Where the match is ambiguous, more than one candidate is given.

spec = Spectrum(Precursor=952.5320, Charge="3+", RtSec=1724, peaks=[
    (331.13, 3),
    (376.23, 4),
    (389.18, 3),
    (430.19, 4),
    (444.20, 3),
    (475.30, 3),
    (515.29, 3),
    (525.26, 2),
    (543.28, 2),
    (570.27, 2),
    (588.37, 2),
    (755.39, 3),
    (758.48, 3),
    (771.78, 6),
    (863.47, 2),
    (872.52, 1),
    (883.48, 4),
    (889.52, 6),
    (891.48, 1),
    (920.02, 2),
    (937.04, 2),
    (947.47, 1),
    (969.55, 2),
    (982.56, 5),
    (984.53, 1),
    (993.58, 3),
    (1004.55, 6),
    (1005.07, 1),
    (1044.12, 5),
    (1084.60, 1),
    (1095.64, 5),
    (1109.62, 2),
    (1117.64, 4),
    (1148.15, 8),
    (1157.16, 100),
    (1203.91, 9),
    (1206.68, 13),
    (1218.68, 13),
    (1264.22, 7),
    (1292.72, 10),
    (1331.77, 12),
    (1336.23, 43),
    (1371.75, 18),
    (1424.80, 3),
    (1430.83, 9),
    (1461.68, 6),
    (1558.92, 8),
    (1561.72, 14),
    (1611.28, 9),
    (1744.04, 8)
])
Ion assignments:
* 331.13 = ASGD internal
* 376.23 = y4
* 475.30 = y5
* 525.26 = b6-H2O
* 543.28 = b6
* 570.27 = PETIE internal
* 588.37 = y6
* 758.48 = y8
* 872.52 = y17²⁺
* 889.52 = y9
* 937.04 = y18²⁺
* 993.58 = y19²⁺
* 1004.55 = y10
* 1044.12 = y20²⁺
* 1117.64 = y11
* 1148.15 = y22-H2O²⁺
* 1157.16 = y22²⁺
* 1206.68 = y23²⁺
* 1218.68 = y12
* 1264.22 = y24²⁺
* 1292.72 = y25²⁺
* 1331.77 = y13
* 1336.23 = y26²⁺
* 1371.75 = y27²⁺
* 1430.83 = y14
* 1558.92 = y15
* 1744.04 = y17
Sequence: IASGDVPETIEGKKVITLDMGLLVAGTK
Posterior probability: 0.99
Elemental formula: C126H219N31O41S | Theoretical neutral mass: 2854.5725 Da | Share of listed intensity explained: 76% | Bond coverage: 21 of 27 | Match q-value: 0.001 | From protein: Chaperone protein ClpC1, chloroplastic (CLPC1, Q9FI56) | Protein's organism: Arabidopsis thaliana | Precursor neutral mass: 2854.574 Da

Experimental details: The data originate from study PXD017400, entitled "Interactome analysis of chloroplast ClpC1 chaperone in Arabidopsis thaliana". Species: Arabidopsis thaliana. The sample: material: rosette leaf, StrepTactin affinity eluate. The enzyme used for digestion was trypsin. Spectra were acquired on Q Exactive.